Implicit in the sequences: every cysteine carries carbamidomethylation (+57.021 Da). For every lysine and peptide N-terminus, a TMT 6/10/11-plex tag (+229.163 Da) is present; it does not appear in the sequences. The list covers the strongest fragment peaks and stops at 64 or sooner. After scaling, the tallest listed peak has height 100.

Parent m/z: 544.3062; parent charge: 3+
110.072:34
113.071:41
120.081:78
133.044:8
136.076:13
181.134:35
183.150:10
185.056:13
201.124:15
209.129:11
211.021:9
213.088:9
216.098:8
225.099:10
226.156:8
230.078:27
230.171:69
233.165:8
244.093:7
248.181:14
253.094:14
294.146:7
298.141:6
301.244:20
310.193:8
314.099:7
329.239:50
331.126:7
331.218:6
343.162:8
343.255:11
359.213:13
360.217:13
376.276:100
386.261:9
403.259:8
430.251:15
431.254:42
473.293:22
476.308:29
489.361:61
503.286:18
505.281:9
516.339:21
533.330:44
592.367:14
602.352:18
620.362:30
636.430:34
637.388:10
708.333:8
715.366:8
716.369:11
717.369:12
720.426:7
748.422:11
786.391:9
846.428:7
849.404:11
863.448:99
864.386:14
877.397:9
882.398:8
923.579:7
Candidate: no confident match
Observed mass: 1629.897 Da

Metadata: Species: Mus musculus. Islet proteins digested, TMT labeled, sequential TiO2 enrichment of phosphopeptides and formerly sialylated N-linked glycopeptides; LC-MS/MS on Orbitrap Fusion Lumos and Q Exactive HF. Experimental condition: strain: C57BL/6J; material: pancreatic islets.